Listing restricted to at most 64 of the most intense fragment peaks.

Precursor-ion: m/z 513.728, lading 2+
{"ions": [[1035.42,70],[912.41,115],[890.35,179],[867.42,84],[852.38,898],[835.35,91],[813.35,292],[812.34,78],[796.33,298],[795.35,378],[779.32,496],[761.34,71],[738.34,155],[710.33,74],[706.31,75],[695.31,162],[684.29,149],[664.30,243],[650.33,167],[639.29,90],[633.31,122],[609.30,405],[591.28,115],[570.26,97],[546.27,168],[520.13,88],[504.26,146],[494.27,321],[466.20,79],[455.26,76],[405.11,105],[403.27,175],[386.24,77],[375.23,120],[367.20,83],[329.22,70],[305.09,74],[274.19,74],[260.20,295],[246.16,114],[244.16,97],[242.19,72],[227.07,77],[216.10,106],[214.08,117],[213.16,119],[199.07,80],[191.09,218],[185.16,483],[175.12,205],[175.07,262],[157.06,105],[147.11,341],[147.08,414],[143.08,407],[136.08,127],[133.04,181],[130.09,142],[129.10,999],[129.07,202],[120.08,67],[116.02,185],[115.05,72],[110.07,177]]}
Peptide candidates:
1. SSGGEDGYVR: very high
Modified residues: none; Cleavages seen: 6 of 9; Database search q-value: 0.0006; Protein match: Eukaryotic translation initiation factor 3 subunit I (Eif3i, Q9QZD9); Neutral mass: 1025.441 Da
Explained peaks:
| m/z | ion |
|---|---|
| 136.08 | imm. Y |
| 147.08 | a2 |
| 157.06 | b2-H2O |
| 175.07 | b2 |
| 175.12 | y1 |
| 214.08 | b3-H2O |
| 274.19 | y2 |
| 494.27 | y4 |
| 609.30 | y5 |
| 738.34 | y6 |
| 852.38 | y8 |

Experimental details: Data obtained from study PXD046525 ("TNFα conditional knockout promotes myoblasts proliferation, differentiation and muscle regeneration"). In terms of species, the sample is from Mus musculus. Sample conditions: material: primary myoblasts; genotype: floxed control (Tnf flox); time: 2 days differentiation; extract: cytoplasmic protein fraction. enzyme=trypsin. Instrument: Orbitrap Exploris 480; fragmentation: HCD.